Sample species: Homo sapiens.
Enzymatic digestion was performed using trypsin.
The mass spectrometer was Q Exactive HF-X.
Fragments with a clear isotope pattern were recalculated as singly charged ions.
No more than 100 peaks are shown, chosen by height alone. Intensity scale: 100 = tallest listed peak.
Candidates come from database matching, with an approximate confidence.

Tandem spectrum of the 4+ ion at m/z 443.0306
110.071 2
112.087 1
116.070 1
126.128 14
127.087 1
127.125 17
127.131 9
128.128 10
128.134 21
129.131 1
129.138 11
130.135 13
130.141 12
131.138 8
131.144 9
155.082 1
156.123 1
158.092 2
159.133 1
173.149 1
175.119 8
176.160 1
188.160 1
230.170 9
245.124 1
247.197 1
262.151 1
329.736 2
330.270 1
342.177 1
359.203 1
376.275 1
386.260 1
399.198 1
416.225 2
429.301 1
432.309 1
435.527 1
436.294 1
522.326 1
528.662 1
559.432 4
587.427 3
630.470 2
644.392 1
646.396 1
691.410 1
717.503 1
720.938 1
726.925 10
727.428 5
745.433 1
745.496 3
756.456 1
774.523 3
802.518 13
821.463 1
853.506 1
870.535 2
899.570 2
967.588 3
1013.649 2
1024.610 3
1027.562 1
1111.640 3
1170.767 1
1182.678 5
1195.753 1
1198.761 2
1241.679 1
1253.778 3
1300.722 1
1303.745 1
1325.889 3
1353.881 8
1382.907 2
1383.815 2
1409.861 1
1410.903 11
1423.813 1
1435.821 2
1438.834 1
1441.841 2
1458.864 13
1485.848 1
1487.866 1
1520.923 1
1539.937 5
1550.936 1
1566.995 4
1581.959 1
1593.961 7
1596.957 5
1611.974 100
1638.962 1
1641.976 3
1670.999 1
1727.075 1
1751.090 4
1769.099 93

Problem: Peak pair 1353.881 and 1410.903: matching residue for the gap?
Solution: The match is glycine (G): gap 57.022, residue mass 57.021.

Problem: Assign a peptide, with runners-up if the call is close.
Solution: [TMT6plex]-K[TMT6plex]ASGPPK[TMT6plex]GPSR
Confidence: firm, 99%

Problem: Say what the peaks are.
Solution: 1769.099 prec, 128.134 reporter ion, 127.125 reporter ion, 126.128 reporter ion, 130.135 reporter ion, 802.518 b4, 130.141 reporter ion, 129.138 reporter ion, 1410.903 b8, 128.128 reporter ion, 127.131 reporter ion, 230.170 whole tag, 131.144 reporter ion, 131.138 reporter ion, 175.119 y1, 1353.881 b7, 1182.678 y10, 559.432 a1, 1111.640 y9, 1325.889 a7, 745.496 b3, 774.523 a4, 1024.610 y8, 967.588 y7, 587.427 b1, 870.535 y6, 630.470 a2, 1382.907 a8, 329.736 b2^2+, 899.570 b5, 416.225 y4, 158.092 y1-17, 112.087 R-17 immonium, 717.503 a3, 399.198 y4-17, 129.131 reporter ion, 342.177 y3-17, 853.506 y6-17, 359.203 y3, 245.124 y2-17, 756.456 y5-17, 262.151 y2